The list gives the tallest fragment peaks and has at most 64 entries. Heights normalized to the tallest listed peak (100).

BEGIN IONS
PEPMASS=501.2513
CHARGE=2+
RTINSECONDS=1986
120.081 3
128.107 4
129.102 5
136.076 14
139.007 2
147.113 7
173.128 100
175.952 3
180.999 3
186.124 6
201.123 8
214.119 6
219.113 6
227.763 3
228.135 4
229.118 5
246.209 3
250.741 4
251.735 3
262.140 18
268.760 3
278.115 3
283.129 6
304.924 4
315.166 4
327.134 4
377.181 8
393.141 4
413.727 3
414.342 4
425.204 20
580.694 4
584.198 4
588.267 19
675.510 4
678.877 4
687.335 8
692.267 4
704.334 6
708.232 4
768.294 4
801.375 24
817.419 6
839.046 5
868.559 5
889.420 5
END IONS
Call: SINVYYDK
Reliability: very high, 99%
Molecular formula: C46H68N10O15 | Calculated monoisotopic mass: 1000.4866 Da | Bond coverage: 6 of 7 | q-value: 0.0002 | Protein's organism: Candidatus Thiodictyon | Residues the ladder does not order: S1-I2
Annotated peaks:
| m/z | ion |
|---|---|
| 129.102 | y1-18 |
| 136.076 | Y immonium |
| 147.113 | y1 |
| 173.128 | a2 |
| 186.124 | int. NV-28 |
| 201.123 | b2 |
| 214.119 | int. NV |
| 228.135 | int. IN |
| 262.140 | y2 |
| 315.166 | b3 |
| 327.134 | int. YY |
| 377.181 | int. NVY |
| 425.204 | y3 |
| 588.267 | y4 |
| 687.335 | y5 |
| 801.375 | y6 |

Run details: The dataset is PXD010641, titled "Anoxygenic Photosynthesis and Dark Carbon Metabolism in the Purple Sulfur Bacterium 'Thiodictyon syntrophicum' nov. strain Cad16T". Sample species: Candidatus Thiodictyon syntrophicum str. Cad16. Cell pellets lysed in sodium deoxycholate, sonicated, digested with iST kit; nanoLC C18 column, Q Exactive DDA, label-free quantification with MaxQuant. The sample: strain: Cad16T; genome: GCA_002813775.1; material: cells from in situ dialysis bag culture; medium: autotrophic Pfennig's medium II; setting: Lake Cadagno chemocline, in situ. Proteins were cut into peptides with trypsin. Fragmentation was carried out by HCD, with Q Exactive as the instrument.